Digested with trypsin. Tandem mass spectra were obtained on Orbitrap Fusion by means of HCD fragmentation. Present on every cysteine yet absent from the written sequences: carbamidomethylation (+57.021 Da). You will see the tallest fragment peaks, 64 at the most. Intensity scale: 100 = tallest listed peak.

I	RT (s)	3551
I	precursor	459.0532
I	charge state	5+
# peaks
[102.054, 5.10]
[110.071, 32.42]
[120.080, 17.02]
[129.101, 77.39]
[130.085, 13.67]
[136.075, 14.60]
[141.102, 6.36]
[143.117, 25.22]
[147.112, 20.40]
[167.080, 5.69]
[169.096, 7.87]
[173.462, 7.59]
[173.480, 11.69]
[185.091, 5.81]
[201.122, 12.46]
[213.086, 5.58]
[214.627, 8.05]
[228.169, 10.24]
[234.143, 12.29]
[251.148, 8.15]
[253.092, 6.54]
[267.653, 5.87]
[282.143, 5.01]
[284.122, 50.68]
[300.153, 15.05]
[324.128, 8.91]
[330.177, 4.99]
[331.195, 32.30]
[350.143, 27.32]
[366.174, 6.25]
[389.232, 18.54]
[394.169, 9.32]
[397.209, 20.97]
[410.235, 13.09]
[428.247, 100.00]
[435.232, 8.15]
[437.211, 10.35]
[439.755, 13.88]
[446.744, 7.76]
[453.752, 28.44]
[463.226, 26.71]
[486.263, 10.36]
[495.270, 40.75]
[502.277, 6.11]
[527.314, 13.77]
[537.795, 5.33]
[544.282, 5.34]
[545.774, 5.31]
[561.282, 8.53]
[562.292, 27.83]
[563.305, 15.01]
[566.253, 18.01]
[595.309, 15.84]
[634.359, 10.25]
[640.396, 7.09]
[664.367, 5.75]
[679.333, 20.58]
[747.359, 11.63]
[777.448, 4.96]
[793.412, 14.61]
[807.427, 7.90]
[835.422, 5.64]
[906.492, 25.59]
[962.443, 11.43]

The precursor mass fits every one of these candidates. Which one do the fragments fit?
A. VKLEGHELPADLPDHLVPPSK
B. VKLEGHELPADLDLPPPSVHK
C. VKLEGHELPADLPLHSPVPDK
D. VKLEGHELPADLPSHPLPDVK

A; VKLEGHELPADLPDHLVPPSK. Match counts for b and y ions: 20 for A, 12 for B, 13 for C and 13 for D.

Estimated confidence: 0.99
Peak assignments: y1 at 147.112, y2 at 234.143, y3 at 331.195, y4 at 428.247, y4 2+ at 214.627, y6 at 640.396, y7 at 777.448, y7 2+ at 389.232, y8 2+ at 446.744, y9 2+ at 495.270, b2 at 228.169, b5 at 527.314, b6 at 664.367, b7 at 793.412, b7 2+ at 397.209, b8 at 906.492, b8 2+ at 453.752, b9 2+ at 502.277, b10 2+ at 537.795, b11 2+ at 595.309, y1-H2O at 129.101, y1-NH3 at 130.085, y4-H2O at 410.235, y9-H2O 2+ at 486.263, int(PA-CO) at 141.102, int(PS-H2O) at 167.080, int(PA) at 169.096, int(PS) at 185.091, int(PD) at 213.086, int(HL) at 251.148, int(DH) at 253.092, int(PPS) at 282.143, int(PAD) at 284.122, int(LEG) at 300.153, int(EGH) at 324.128, int(PDH) at 350.143, int(DHL) at 366.174, int(LEGH) at 437.211, int(LPDH) at 463.226, int(PDHLV) at 562.292, Imm-E at 102.054, Imm-H at 110.071